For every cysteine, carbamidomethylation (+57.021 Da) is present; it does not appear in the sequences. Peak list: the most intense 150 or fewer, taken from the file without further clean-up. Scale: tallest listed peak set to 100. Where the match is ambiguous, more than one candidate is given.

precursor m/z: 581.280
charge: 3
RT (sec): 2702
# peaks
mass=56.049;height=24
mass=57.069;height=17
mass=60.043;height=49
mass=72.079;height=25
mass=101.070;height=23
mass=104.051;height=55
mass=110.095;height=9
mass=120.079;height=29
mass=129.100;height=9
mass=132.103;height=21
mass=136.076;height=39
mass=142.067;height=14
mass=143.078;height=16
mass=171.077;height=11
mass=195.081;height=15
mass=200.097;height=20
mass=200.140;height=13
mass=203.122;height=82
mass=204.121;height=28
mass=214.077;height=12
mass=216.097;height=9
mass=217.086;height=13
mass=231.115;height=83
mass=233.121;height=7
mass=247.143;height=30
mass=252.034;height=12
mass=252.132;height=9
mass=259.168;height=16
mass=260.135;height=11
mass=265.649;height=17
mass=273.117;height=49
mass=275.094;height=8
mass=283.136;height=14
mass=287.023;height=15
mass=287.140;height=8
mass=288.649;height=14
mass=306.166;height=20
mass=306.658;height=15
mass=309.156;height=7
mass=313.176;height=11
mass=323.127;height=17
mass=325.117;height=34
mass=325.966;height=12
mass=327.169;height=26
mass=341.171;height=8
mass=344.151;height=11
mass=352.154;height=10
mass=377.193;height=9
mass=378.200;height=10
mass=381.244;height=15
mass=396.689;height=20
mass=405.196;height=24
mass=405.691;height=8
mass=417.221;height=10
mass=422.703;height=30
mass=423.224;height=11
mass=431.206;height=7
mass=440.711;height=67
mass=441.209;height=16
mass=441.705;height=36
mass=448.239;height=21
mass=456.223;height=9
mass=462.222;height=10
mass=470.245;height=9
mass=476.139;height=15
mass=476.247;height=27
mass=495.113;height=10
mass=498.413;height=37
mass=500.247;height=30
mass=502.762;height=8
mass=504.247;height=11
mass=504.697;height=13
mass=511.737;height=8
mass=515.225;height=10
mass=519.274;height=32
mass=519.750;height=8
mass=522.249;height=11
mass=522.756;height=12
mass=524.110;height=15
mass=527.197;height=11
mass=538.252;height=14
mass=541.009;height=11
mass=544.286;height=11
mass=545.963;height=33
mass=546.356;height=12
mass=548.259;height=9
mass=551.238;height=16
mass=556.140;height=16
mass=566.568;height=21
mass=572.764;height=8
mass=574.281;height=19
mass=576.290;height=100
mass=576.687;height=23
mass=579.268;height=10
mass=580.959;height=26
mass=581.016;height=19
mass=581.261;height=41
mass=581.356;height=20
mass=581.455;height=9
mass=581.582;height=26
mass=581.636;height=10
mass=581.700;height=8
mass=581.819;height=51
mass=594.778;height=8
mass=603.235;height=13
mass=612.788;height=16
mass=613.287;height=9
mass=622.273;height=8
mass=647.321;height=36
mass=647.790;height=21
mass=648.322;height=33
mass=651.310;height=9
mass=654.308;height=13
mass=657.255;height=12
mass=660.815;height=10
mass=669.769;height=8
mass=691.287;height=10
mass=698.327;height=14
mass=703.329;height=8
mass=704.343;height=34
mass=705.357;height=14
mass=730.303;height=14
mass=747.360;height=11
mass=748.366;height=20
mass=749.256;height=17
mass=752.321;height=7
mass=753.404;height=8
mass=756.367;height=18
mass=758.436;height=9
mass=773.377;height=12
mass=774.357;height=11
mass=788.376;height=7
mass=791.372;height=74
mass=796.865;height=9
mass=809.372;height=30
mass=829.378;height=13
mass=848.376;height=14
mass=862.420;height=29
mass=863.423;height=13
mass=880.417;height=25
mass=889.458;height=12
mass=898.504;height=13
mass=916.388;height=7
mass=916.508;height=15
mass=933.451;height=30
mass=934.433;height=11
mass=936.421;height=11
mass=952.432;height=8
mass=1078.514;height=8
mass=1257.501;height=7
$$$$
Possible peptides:
1. MVVSTYQAASGAGAAAMR | fairly high
Modified residues: none; Share of listed intensity explained: 39%; Bonds covered: 12 of 17; Source protein: aspartate-semialdehyde dehydrogenase (L484_005522, W9R0S2); Protein positions: 192-209; Order not shown by the fragments: M1-V2, V3-S4, Y6-Q7, A16-R18
Fragment ions:
- 60.043: imm. S
- 72.079: imm. V
- 101.070: imm. Q
- 104.051: imm. M
- 136.076: imm. Y
- 203.122: a2
- 216.097: internal-ASG
- 231.115: b2
- 260.135: y5 2+
- 273.117: internal-SGAG
- 288.649: y6 2+
- 377.193: y3
- 417.221: b4
- 422.703: y10-H2O 2+
- 431.206: y4-NH3
- 448.239: y4
- 500.247: b5-H2O
- 519.274: y5
- 522.249: y12-H2O 2+
- 522.756: y12-NH3 2+
- 576.290: y6
- 612.788: y13 2+
- 613.287: y13 2+ isotope
- 647.321: y7
- 654.308: y14-H2O 2+
- 698.327: y15-NH3 2+
- 704.343: y8
- 747.360: y16-H2O 2+
- 756.367: y16 2+
- 773.377: y9-H2O
- 774.357: y9-NH3
- 791.372: y9
- 809.372: b7
- 862.420: y10
- 863.423: y10 isotope
- 880.417: b8
- 933.451: y11
- 934.433: b9-NH3

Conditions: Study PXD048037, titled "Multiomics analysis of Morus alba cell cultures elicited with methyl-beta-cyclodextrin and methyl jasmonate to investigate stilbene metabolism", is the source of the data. Derived from Morus alba. Lyophilized cells washed, phenol protein extraction, methanol/ammonium acetate precipitation, trypsin digestion, C18 cleanup; Agilent 1290 UHPLC with AdvanceBio Peptide mapping column, 3-40% ACN gradient, 6550 iFunnel Q-TOF, Auto MS/MS top 20, label-free. Proteolysis: trypsin. Recorded with CID fragmentation (instrument: 6550 iFunnel Q-TOF LC/MS).